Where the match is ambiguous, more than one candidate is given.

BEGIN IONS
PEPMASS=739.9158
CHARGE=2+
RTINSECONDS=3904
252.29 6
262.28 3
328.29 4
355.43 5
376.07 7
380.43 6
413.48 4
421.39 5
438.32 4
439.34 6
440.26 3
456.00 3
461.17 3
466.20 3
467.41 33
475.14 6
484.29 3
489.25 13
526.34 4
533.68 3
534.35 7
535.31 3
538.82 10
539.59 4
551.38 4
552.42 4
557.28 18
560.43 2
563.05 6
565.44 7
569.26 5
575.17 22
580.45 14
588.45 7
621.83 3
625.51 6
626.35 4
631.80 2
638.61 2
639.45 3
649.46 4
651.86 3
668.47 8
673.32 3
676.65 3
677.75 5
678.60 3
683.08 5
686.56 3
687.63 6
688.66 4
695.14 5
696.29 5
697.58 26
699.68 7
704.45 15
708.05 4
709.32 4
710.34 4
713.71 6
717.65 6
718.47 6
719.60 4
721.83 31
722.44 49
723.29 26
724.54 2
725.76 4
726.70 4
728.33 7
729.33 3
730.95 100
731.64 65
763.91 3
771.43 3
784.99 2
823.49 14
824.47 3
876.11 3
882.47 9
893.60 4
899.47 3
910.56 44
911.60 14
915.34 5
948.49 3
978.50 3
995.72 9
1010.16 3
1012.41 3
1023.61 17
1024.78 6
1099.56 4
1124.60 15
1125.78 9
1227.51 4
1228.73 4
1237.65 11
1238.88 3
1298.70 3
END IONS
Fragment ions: 252.29 is y(2); 380.43 is y(3); 438.32 is b(4)-H2O; 439.34 is b(4)-NH3; 467.41 is y(4); 551.38 is b(5)-H2O; 552.42 is b(5)-NH3; 580.45 is y(5); 639.45 is b(6)-NH3; 730.95 is parent-H2O 2+; 823.49 is y(7); 824.47 is y(7) M+1; 882.47 is b(8)-NH3; 899.47 is b(8); 910.56 is y(8); 911.60 is y(8) M+1; 995.72 is b(9)-NH3; 1023.61 is y(9); 1024.78 is y(9) M+1; 1099.56 is b(10); 1124.60 is y(10); 1125.78 is y(10) M+1; 1237.65 is y(11); 1298.70 is b(12)
Potential peptides:
1. QLLTLSNELSQAR[+6.0201] [high, 99%]
Elemental formula: C56[13C]6H109N19O22
Calculated mass: 1477.8196 Da
Precursor error: -1.7 ppm
Explained intensity: 38%
Bonds covered: 10 of 12
Protein: Ezrin (Ezr, P26040)
Residues: 530-542
Taxon: Mus musculus
Precursor neutral mass: 1477.817 Da
Residues the ladder does not order: Q1-L2, N7-E8

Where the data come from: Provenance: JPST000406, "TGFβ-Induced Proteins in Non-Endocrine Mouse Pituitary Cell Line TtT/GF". The sample was obtained from Mus musculus. Experimental condition: strain: TtT/GF; material: cultured cells; silac mix: vehicle (light) and SB431542 TGFβ receptor I inhibitor (heavy); fraction: fraction 9. Cleavage enzyme: trypsin. MS instrument: LTQ Orbitrap. MS2 resolution: low (0.5 m/z tolerance).